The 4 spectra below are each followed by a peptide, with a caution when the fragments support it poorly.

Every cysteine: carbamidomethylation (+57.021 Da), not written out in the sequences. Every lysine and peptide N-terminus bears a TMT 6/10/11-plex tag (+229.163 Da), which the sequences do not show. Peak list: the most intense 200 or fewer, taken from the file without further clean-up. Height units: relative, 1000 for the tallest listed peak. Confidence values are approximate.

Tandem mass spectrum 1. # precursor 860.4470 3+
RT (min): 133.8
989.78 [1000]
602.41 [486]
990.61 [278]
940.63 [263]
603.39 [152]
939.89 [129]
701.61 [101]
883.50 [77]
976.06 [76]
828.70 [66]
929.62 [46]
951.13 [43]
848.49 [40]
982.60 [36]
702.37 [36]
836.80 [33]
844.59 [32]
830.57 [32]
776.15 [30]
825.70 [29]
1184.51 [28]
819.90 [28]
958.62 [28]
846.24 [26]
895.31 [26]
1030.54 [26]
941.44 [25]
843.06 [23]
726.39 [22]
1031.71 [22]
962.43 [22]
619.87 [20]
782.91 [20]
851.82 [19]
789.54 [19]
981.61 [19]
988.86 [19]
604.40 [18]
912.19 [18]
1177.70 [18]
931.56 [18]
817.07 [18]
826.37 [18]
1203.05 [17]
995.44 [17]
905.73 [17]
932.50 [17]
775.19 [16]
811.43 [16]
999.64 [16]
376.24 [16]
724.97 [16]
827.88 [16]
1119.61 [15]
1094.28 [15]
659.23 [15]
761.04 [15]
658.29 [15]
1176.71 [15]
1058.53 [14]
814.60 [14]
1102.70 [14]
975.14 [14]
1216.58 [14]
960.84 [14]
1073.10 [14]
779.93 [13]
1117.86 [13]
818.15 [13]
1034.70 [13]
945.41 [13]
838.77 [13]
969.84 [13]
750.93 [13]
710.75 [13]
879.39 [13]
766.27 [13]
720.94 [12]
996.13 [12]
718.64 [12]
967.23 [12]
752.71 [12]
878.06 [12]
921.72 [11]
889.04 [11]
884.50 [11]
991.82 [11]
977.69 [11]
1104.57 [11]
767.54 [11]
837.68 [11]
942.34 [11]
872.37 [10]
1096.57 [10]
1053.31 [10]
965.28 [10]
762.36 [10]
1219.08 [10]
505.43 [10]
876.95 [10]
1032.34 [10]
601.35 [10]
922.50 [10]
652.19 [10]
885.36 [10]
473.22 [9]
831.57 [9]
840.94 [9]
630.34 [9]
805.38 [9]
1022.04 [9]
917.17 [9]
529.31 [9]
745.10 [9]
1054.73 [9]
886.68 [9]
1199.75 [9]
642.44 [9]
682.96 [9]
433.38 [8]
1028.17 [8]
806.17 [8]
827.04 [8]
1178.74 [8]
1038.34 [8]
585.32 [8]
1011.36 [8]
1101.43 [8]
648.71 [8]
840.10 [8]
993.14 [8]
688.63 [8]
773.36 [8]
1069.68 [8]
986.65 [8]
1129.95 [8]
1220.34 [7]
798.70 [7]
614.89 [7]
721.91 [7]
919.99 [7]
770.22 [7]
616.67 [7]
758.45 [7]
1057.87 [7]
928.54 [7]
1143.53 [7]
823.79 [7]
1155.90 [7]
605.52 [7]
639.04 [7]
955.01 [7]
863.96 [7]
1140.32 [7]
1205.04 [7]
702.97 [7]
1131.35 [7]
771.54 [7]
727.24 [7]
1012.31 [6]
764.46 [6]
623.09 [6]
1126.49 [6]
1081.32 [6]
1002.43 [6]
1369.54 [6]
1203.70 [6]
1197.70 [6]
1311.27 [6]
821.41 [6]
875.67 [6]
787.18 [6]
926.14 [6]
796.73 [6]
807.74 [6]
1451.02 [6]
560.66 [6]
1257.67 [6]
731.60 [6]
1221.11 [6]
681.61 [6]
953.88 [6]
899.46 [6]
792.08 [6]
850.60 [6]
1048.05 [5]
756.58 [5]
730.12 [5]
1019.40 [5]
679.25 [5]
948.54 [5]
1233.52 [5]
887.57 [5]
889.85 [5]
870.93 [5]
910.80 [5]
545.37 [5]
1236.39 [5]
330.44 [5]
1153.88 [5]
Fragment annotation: 602.41 [y3 +PEK], 701.61 [y4 +V], 929.62 [y6 +DL], 883.50 [b14^2], 939.89 [b15^2 +L], 989.78 [b16^2 +V], 603.39 [y3 M+1]
Proposed sequence: FHMVDGNVSGEFTDLVPEK [strong, 90%]
Matched intensity: 40%
Bond coverage: 4 of 18

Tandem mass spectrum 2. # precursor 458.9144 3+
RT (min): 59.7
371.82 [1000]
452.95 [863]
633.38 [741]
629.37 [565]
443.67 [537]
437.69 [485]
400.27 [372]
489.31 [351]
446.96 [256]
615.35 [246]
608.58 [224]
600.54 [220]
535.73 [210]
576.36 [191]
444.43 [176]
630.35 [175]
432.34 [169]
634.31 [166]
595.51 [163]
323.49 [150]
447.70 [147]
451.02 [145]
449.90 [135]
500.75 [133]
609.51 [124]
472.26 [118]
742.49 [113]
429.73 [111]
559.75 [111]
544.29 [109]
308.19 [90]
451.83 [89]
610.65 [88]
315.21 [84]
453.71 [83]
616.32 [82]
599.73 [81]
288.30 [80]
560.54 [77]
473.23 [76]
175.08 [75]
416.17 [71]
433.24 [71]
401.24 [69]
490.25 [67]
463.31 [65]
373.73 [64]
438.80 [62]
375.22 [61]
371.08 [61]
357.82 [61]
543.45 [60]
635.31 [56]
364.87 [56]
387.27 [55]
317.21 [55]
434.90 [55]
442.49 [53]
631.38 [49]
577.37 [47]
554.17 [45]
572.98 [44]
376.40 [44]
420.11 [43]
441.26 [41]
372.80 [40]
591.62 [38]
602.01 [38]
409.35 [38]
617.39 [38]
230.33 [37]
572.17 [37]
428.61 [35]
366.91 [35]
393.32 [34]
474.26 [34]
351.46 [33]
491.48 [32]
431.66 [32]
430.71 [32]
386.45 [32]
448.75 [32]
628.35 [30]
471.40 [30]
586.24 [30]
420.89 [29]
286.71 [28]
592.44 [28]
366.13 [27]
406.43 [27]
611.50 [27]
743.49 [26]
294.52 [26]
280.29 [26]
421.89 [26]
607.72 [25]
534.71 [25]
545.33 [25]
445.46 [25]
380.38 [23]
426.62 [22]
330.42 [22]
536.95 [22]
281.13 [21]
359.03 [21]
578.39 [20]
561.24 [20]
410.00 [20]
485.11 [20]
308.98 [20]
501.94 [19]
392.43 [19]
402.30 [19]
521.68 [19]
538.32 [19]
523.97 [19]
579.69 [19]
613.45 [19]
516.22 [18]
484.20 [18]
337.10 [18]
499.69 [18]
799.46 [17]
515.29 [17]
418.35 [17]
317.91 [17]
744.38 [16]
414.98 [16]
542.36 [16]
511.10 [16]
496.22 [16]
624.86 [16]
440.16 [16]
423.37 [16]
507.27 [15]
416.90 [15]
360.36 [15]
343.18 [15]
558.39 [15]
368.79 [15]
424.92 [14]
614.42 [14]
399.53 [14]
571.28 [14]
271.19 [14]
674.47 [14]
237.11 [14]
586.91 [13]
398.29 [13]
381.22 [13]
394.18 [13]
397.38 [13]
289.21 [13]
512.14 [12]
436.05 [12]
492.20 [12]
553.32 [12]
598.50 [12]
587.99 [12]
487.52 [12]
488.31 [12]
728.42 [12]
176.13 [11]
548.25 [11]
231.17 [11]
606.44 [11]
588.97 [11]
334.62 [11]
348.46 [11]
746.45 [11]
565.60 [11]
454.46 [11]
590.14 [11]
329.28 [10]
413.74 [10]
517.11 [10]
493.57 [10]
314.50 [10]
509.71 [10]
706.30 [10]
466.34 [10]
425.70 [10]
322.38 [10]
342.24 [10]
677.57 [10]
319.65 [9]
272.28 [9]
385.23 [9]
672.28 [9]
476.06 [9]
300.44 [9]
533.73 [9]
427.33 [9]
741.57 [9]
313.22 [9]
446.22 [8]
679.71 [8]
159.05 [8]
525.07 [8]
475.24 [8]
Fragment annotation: 175.08 [y1 +R], 375.22 [y3 +SI], 317.21 [b1 +S], 500.75 [b7^2], 544.29 [b8^2 +S], 629.37 [b4-H2O], 452.95 [parent-H2O^3]
Proposed sequence: SRSSEHSSIR [very weak, 30%]

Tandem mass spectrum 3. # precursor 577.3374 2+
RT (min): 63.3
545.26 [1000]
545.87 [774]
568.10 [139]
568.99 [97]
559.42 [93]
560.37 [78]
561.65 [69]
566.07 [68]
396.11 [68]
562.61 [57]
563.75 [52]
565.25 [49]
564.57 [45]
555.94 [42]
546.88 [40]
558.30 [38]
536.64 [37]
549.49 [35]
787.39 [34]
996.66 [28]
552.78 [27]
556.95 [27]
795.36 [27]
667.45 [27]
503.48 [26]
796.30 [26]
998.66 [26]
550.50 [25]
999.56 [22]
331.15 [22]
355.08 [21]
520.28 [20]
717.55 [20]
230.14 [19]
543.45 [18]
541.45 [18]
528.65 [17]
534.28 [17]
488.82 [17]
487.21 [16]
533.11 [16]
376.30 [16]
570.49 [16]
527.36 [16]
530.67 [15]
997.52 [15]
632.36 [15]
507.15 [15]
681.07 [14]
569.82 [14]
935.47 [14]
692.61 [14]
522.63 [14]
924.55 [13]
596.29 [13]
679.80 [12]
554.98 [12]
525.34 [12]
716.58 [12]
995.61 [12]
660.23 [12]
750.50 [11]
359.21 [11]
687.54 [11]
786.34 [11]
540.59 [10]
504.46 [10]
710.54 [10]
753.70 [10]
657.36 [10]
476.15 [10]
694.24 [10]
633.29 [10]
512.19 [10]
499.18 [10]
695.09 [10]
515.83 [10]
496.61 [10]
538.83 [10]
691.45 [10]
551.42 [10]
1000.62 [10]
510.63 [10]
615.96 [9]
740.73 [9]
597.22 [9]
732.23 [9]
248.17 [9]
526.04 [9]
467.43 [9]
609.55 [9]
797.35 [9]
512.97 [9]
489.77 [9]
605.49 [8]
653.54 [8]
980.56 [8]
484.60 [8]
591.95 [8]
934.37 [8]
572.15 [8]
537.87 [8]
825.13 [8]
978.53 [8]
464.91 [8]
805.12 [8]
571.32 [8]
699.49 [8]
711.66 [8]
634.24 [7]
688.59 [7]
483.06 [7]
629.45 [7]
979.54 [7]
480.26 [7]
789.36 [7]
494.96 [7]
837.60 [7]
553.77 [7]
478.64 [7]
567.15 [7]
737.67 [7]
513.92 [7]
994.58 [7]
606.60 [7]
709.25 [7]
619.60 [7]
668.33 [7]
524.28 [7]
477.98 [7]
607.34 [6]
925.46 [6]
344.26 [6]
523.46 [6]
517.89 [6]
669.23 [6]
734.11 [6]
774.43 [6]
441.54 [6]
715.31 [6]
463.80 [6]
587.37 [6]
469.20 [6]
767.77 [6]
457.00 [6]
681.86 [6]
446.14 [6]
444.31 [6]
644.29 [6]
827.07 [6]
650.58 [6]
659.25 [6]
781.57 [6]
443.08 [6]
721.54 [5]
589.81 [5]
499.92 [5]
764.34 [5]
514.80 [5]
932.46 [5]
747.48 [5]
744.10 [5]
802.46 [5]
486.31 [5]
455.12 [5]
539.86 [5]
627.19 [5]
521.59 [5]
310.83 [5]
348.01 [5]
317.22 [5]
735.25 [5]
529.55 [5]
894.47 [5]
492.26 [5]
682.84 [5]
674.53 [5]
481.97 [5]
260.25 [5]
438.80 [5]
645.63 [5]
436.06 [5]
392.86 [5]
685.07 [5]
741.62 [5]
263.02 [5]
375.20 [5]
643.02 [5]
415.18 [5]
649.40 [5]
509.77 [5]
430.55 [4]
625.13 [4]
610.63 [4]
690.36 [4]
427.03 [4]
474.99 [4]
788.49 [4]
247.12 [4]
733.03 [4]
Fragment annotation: no assignments
Proposed sequence: no confident match

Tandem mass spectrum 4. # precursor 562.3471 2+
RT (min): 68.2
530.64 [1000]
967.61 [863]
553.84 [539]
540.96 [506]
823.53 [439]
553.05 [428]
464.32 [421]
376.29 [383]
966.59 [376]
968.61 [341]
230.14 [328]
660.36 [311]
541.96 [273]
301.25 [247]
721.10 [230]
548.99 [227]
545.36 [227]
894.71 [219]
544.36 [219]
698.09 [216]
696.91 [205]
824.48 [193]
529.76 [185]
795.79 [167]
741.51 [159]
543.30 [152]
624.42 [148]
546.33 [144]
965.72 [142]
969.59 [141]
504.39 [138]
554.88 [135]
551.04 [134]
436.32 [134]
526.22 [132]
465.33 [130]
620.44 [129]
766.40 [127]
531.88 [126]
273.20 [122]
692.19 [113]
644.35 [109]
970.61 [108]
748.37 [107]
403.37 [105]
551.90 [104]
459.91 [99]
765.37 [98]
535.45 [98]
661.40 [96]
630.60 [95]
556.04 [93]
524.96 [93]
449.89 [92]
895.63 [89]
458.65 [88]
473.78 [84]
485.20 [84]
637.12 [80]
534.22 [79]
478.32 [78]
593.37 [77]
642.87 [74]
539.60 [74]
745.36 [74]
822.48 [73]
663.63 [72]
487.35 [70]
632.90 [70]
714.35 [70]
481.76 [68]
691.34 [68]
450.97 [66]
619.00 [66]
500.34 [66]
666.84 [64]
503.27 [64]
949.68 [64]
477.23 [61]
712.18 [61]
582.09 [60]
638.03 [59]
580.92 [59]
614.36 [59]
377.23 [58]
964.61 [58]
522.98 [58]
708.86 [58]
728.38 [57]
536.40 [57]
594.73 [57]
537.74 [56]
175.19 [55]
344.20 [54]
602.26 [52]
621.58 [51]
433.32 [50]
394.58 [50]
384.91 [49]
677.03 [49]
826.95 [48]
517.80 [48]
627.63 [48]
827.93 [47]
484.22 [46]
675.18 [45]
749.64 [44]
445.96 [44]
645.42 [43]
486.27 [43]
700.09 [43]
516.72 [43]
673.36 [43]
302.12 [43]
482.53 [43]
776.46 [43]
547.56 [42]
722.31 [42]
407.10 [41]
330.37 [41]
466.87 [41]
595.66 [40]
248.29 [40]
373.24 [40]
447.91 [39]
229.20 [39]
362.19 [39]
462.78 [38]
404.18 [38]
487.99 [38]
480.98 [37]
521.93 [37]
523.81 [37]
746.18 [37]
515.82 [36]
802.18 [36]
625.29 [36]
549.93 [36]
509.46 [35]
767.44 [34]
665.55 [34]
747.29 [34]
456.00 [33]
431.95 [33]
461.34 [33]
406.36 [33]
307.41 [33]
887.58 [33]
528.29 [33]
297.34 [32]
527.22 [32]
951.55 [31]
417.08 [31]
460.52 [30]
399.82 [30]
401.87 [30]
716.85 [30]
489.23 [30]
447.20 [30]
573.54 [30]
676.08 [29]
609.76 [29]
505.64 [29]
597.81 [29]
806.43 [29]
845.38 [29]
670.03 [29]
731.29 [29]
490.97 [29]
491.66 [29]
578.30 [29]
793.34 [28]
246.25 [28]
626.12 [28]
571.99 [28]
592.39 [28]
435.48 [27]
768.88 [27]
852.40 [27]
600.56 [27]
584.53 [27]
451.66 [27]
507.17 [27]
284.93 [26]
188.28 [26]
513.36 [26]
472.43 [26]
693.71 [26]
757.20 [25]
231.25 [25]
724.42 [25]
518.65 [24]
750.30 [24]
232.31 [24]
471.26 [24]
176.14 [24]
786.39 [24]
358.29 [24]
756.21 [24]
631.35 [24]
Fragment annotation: no assignments
Proposed sequence: unknown

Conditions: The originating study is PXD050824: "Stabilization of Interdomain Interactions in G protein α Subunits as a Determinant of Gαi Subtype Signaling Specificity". Origin (species): Homo sapiens. The peptides come from proteins digested with trypsin. MS2 spectra: CID, acquired on Orbitrap Fusion. Fragments were measured at unit resolution, so match them within 0.5 m/z.